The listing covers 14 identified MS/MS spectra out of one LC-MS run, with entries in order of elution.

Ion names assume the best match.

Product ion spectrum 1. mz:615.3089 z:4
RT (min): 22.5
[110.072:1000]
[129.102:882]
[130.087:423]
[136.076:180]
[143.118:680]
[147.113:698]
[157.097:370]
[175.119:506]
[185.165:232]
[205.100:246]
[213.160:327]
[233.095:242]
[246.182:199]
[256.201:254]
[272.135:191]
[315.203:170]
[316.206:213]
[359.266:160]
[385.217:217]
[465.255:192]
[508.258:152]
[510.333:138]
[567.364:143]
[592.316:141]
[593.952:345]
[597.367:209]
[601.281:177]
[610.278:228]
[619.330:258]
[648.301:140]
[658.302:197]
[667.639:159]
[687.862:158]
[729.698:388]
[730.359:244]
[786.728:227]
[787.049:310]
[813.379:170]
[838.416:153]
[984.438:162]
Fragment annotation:
- y1, 147.113
- y2, 246.182
- y3, 359.266
- y5, 567.364
- y11²⁺, 619.330
- y12²⁺, 687.862
- y19³⁺, 729.698
- y21³⁺, 786.728
- b2, 157.097
- y1-NH3, 130.087
- a2, 129.102
- int(LV-CO), 185.165
- int(LV), 213.160
- int(DR), 272.135
- int(LDR), 385.217
- imm(H), 110.072
Assignment: VGNPLDRDTDHGPQNHHAHLVK via the M+1 peak [fairly high, 85%] / none of these [very low, 15%]
Elemental formula: C104H161N37O33; Calculated mass: 2456.2058 Da; From protein: Cytosolic 10-formyltetrahydrofolate dehydrogenase (ALDH1L1, O75891)

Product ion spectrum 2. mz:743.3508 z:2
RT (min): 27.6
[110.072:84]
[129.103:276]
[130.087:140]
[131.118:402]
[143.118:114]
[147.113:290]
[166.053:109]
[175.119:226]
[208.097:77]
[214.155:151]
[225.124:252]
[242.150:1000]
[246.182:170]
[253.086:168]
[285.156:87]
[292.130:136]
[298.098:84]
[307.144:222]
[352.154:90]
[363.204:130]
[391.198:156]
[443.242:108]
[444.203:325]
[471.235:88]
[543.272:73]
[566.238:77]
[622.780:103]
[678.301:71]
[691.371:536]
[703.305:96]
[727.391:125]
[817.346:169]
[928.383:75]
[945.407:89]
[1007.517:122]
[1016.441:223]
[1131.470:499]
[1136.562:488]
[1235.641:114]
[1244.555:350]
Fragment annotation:
- y1, 147.113
- y2, 307.144
- y3, 444.203
- y4, 543.272
- y5, 703.305
- y6, 817.346
- y7, 945.407
- y8, 1016.441
- y9, 1131.470
- y9²⁺, 566.238
- y10, 1244.555
- y10²⁺, 622.780
- b2, 242.150
- y1-H2O, 129.103
- y1-NH3, 130.087
- y7-NH3, 928.383
- y11-NH3²⁺, 678.301
- b2-NH3, 225.124
- a2, 214.155
- int(HC(+57.02)), 298.098
- imm(H), 110.072
Assignment: LQIN(+0.98)AQNC(+57.02)VHC(+57.02)K [high, 99%]
Elemental formula: C60H100N20O20S2; Calculated mass: 1484.6864 Da; From protein: Electron transfer flavoprotein-ubiquinone oxidoreductase, mitochondrial (ETFDH, Q16134)

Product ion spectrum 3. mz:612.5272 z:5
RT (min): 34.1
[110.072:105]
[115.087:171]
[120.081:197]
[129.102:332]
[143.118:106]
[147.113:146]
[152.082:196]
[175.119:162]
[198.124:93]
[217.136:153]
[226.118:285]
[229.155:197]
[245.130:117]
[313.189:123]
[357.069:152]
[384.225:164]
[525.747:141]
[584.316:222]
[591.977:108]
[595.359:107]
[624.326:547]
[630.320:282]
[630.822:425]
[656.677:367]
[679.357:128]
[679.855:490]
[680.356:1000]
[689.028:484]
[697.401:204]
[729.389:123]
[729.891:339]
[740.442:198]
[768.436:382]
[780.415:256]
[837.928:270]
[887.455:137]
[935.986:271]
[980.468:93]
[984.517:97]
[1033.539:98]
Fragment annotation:
- y1, 175.119
- y17²⁺, 887.455
- y17³⁺, 591.977
- y18²⁺, 935.986
- y18³⁺, 624.326
- y19²⁺, 984.517
- y19³⁺, 656.677
- y20³⁺, 689.028
- b6, 584.316
- b7, 697.401
- b8, 768.436
- a8, 740.442
- int(PGA), 226.118
- int(AAIG), 313.189
- imm(H), 110.072
Assignment: RGAEGILAPQPPPPQQHQERPGAAAIGSAR via the M+1 peak [fairly high, 85%] / none of these [very low, 15%]
Elemental formula: C131H213N45O40; Calculated mass: 3056.6016 Da; From protein: Ataxin-2-like protein (ATXN2L, Q8WWM7)

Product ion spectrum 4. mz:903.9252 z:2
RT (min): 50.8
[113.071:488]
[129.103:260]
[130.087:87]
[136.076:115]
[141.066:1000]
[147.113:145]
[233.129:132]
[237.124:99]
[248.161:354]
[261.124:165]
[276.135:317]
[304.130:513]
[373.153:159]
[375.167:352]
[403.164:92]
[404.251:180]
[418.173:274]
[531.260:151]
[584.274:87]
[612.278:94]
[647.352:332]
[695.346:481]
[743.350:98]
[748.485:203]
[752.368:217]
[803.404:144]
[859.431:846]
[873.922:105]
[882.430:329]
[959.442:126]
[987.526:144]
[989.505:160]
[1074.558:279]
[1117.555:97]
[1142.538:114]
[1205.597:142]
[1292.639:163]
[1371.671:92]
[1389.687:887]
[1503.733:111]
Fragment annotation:
- y1, 147.113
- y2, 248.161
- y4, 404.251
- y6, 647.352
- y8, 859.431
- y9, 987.526
- y10, 1074.558
- y11, 1205.597
- y12, 1292.639
- y13, 1389.687
- y13²⁺, 695.346
- y14, 1503.733
- y14²⁺, 752.368
- b1, 141.066
- b2, 304.130
- b3, 418.173
- y1-H2O, 129.103
- y1-NH3, 130.087
- y13-H2O, 1371.671
- a1, 113.071
- a2, 276.135
- int(YNP), 375.167
- int(PSMS), 403.164
- int(PSMSK), 531.260
- int(PDGWGV), 612.278
- imm(Y), 136.076
Assignment: (+43.01)-PYNPSMSKPDGWGVTK [high, 99%]
Elemental formula: C80H119N21O25S; Calculated mass: 1805.8407 Da; From protein: Betaine--homocysteine S-methyltransferase 1 (BHMT, Q93088)

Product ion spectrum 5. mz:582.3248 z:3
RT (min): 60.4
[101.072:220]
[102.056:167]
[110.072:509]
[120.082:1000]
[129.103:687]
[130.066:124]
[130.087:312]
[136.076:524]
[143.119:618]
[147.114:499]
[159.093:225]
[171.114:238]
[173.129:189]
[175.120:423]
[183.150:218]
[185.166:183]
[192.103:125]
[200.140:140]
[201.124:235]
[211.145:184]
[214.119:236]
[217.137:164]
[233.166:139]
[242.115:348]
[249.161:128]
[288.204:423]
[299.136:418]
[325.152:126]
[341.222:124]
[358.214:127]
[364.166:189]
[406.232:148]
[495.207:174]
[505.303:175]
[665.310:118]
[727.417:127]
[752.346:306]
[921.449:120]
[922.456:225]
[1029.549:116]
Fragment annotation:
- y1, 147.114
- y4, 406.232
- y5, 505.303
- b2, 211.145
- b3, 358.214
- b6, 727.417
- y1-H2O, 129.103
- y1-NH3, 130.087
- y2-H2O, 200.140
- y2-NH3, 201.124
- a2, 183.150
- imm(Q), 101.072
- imm(E), 102.056
- imm(F), 120.082
Assignment: LPFLQQPSETVVTSAK [fairly high, 90%]
Elemental formula: C79H129N19O25; Calculated mass: 1743.9407 Da; From protein: Perilipin-5 (PLIN5, Q00G26)

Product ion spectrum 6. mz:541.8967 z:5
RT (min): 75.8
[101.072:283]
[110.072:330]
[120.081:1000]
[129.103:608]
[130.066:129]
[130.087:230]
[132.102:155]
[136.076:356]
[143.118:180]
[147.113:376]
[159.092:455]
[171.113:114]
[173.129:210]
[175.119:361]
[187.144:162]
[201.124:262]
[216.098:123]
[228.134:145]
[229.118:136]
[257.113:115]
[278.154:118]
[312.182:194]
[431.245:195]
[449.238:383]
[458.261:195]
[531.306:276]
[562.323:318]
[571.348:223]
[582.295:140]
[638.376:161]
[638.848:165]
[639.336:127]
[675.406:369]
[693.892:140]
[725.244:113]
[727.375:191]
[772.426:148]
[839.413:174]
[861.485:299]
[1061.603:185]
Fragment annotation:
- y1, 175.119
- y2, 312.182
- y3, 449.238
- y4, 562.323
- y5, 675.406
- y6, 861.485
- y6²⁺, 431.245
- y8, 1061.603
- y8²⁺, 531.306
- y10²⁺, 638.376
- b4, 458.261
- b5, 571.348
- b7, 772.426
- y11-NH3²⁺, 693.892
- int(LS-CO), 173.129
- int(LS), 201.124
- int(SQ), 216.098
- int(VQ), 228.134
- imm(Q), 101.072
- imm(H), 110.072
- imm(W), 159.092
Assignment: KLSELSNSQQSVQTLSLWLIHHR via the M+1 peak [fairly high, 90%]
Elemental formula: C119H194N36O36; Calculated mass: 2703.4456 Da

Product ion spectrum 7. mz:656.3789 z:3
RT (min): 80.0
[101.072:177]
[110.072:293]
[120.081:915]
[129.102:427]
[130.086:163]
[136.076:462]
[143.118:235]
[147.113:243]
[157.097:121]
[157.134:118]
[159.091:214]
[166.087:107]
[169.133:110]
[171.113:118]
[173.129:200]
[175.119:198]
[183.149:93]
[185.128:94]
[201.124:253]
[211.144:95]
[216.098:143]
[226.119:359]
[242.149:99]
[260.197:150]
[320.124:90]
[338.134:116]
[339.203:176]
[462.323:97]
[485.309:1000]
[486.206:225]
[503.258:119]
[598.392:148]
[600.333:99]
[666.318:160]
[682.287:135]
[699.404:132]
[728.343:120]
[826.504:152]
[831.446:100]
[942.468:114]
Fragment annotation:
- y1, 147.113
- y2, 260.197
- y4, 485.309
- y5, 598.392
- y7, 826.504
- b5, 600.333
- b6, 699.404
- y1-H2O, 129.102
- y1-NH3, 130.086
- int(GAS), 216.098
- int(IPQ), 339.203
- imm(Q), 101.072
Assignment: (+43.01)-DKVTLVVGASQDIIPQLK [fairly high, 90%]
Elemental formula: C87H151N23O28; Calculated mass: 1966.1099 Da; From protein: Catechol O-methyltransferase (COMT, P21964)

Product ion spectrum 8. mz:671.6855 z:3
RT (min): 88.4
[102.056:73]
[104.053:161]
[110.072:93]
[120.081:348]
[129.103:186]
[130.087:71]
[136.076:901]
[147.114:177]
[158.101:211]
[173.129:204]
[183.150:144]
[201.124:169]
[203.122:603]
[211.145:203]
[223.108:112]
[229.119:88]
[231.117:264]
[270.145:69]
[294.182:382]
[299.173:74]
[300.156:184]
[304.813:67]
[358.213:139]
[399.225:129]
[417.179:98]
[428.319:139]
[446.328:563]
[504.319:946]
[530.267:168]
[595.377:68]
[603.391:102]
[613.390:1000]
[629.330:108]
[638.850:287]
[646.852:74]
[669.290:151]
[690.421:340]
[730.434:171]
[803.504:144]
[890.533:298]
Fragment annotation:
- y1, 147.114
- y2, 294.182
- y4, 504.319
- y5, 603.391
- y6, 690.421
- y7, 803.504
- y8, 890.533
- b2, 231.117
- b4, 417.179
- b5, 530.267
- b6, 629.330
- y1-H2O, 129.103
- y1-NH3, 130.087
- a2, 203.122
- int(SI-CO), 173.129
- int(PI-CO), 183.150
- int(SI), 201.124
- int(PI), 211.145
- int(DL), 229.119
- int(ADL), 300.156
- int(PIF), 358.213
- int(VADL), 399.225
- imm(E), 102.056
- imm(M), 104.053
- imm(F), 120.081
- imm(Y), 136.076
Assignment: MVADLVENSYSISVPIFK via the M+1 peak [fairly high, 90%]
Elemental formula: C92H146N20O28S; Calculated mass: 2011.0336 Da; From protein: Vigilin (HDLBP, Q00341)

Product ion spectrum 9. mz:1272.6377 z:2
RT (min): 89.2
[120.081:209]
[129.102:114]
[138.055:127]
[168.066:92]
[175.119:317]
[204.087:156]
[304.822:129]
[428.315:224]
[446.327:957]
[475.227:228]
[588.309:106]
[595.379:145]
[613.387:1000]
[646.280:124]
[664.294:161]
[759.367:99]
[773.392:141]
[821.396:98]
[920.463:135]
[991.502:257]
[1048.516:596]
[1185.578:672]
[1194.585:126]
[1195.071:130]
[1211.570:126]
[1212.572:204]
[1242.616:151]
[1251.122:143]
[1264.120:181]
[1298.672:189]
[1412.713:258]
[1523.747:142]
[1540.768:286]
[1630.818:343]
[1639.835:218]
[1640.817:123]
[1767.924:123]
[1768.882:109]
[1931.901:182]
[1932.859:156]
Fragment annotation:
- y1, 175.119
- y5, 475.227
- y6, 588.309
- y8, 773.392
- y9, 920.463
- y10, 991.502
- y11, 1048.516
- y12, 1185.578
- y13, 1298.672
- y14, 1412.713
- y15, 1540.768
- y16, 1639.835
- y23²⁺, 1194.585
- b6, 664.294
- y15-NH3, 1523.747
- b6-H2O, 646.280
- b7-H2O, 759.367
- a1, 129.102
- parent-NH3²⁺, 1264.120
- imm(F), 120.081
Assignment: (+43.01)-LSFGDTLQVQNIHGAFNALGGADR [high, 99%]
Elemental formula: C110H170N34O36; Calculated mass: 2543.2517 Da; From protein: Endoplasmic reticulum-Golgi intermediate compartment protein 1 (ERGIC1, Q969X5)

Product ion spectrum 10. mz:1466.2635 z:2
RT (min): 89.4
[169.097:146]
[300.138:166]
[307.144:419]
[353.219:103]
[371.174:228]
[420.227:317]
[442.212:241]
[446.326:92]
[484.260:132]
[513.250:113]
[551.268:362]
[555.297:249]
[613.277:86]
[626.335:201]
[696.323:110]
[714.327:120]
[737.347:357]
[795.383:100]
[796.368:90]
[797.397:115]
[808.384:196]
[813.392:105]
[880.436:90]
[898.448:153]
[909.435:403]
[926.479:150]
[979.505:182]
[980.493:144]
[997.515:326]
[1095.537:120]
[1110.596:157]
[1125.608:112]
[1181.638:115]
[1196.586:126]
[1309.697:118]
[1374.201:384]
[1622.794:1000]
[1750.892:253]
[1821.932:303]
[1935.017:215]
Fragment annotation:
- y2, 307.144
- y3, 420.227
- y4, 551.268
- y5, 737.347
- y6, 808.384
- y7, 909.435
- y9, 1095.537
- y10, 1196.586
- y14, 1622.794
- y15, 1750.892
- y16, 1821.932
- y17, 1935.017
- y26²⁺, 1374.201
- b4, 353.219
- b5, 484.260
- b6, 555.297
- b7, 626.335
- b9, 797.397
- b10, 898.448
- b11, 997.515
- b12, 1110.596
- b13, 1181.638
- b10-H2O, 880.436
- b11-H2O, 979.505
- b11-NH3, 980.493
- int(AP), 169.097
- int(PAM), 300.138
- int(APAM), 371.174
- int(PAMAA), 442.212
Assignment: IAPAMAAGNTVIAKPSELTSVTAWMLC(+57.02)K [high, 99%]
Elemental formula: C129H215N33O38S3; Calculated mass: 2930.5068 Da; From protein: 2-aminomuconic semialdehyde dehydrogenase (ALDH8A1, Q9H2A2)

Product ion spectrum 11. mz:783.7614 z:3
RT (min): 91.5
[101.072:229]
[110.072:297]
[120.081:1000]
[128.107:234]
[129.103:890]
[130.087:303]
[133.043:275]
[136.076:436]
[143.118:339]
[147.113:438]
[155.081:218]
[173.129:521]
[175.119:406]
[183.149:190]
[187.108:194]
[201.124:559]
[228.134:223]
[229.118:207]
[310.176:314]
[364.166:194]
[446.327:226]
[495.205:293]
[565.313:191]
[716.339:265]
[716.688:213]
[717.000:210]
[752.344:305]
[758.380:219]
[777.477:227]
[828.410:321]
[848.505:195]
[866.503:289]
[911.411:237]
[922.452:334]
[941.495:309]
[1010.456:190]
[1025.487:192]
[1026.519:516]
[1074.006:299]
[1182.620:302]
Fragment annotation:
- y1, 147.113
- y2, 310.176
- y8, 866.503
- y11, 1182.620
- b8, 828.410
- b9, 941.495
- y1-H2O, 129.103
- y1-NH3, 130.087
- imm(C(cam)), 133.043
- imm(Y), 136.076
Assignment: AKDLEGVDIILGVC(+57.02)SSGLLVYK [fairly high, 90%]
Elemental formula: C105H177N25O33S; Calculated mass: 2348.2661 Da; From protein: Protein 4.1 (EPB41, P11171)

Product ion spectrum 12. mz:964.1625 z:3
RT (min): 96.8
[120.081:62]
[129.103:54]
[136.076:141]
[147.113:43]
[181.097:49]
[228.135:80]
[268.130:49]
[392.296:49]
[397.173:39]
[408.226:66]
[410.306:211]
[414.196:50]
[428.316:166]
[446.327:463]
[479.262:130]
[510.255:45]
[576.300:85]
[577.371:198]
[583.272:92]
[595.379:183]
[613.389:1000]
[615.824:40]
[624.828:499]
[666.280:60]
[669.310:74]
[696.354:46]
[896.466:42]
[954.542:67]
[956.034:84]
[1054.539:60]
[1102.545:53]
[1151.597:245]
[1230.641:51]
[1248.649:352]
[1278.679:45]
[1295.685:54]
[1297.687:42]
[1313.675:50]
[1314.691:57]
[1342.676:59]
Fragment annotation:
- y1, 147.113
- y5, 583.272
- y6, 696.354
- y8, 896.466
- y10, 1054.539
- y11, 1151.597
- y11²⁺, 576.300
- y12, 1248.649
- y12²⁺, 624.828
- b4, 397.173
- b5, 510.255
- y1-H2O, 129.103
- y12-H2O, 1230.641
- y12-H2O²⁺, 615.824
- imm(F), 120.081
- imm(Y), 136.076
Assignment: (-17.03)-QGIDILYSGSQKALNAPPGTSLISFSDK [fairly high, 90%]
Elemental formula: C129H204N32O43; Calculated mass: 2889.4760 Da; From protein: Alanine--glyoxylate aminotransferase (AGXT, P21549)

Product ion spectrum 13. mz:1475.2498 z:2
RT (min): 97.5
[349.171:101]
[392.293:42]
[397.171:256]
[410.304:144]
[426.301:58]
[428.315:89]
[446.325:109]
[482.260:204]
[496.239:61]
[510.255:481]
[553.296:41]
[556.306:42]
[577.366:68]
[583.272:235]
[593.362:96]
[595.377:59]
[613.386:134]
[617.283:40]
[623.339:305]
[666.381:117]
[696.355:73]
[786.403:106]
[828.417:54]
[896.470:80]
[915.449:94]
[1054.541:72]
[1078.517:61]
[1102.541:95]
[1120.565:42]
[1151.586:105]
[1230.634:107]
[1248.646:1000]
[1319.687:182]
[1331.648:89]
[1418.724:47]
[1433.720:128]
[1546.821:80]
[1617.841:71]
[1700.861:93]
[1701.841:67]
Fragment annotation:
- y3, 349.171
- y4, 496.239
- y5, 583.272
- y6, 696.355
- y8, 896.470
- y10, 1054.541
- y11, 1151.586
- y12, 1248.646
- y13, 1319.687
- y14, 1433.720
- y15, 1546.821
- y16, 1617.841
- y12-H2O, 1230.634
- b4-NH3, 397.171
- b5-NH3, 510.255
- b6-NH3, 623.339
- b7-NH3, 786.403
- int(PPGTSL), 553.296
Assignment: QGIDILYSGSQK(+42.01)ALNAPPGTSLISFSDK [fairly high, 90%]
Elemental formula: C131H209N33O44; Calculated mass: 2948.5131 Da; From protein: Alanine--glyoxylate aminotransferase (AGXT, P21549)

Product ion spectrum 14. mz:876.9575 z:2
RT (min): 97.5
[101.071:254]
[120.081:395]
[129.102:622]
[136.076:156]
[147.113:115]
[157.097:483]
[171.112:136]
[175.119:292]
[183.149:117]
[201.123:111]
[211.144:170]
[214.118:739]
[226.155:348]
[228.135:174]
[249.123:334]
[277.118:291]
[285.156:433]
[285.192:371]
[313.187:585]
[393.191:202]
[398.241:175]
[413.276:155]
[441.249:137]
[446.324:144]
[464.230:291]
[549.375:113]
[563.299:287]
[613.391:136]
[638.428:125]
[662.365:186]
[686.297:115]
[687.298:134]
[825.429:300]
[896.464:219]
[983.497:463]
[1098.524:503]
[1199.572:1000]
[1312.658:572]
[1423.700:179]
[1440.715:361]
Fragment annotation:
- y1, 175.119
- y3, 393.191
- y4, 464.230
- y5, 563.299
- y6, 662.365
- y7, 825.429
- y8, 896.464
- y9, 983.497
- y10, 1098.524
- y11, 1199.572
- y12, 1312.658
- y13, 1440.715
- b1, 157.097
- b2, 214.118
- b3, 313.187
- b4, 441.249
- y13-NH3, 1423.700
- a1, 129.102
- a3, 285.192
- int(VA), 171.112
- int(VQ), 228.135
- int(GVQ), 285.156
- int(GVQL), 398.241
- imm(Q), 101.071
- imm(Y), 136.076
Assignment: (+43.01)-IGVQLTDSAYVVASMR [fairly high, 90%]
Elemental formula: C75H125N21O25S; Calculated mass: 1751.8876 Da; From protein: Phosphoenolpyruvate carboxykinase [GTP], mitochondrial (PCK2, Q16822)

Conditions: This sample is of Homo sapiens origin. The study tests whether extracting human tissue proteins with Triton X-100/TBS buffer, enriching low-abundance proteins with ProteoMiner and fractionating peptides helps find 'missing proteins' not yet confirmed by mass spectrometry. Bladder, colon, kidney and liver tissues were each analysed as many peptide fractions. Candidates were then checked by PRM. The sample: material: liver tissue; method: LC-MS/MS, Q Exactive HF. The peptides come from proteins digested with trypsin. Fragmentation by HCD.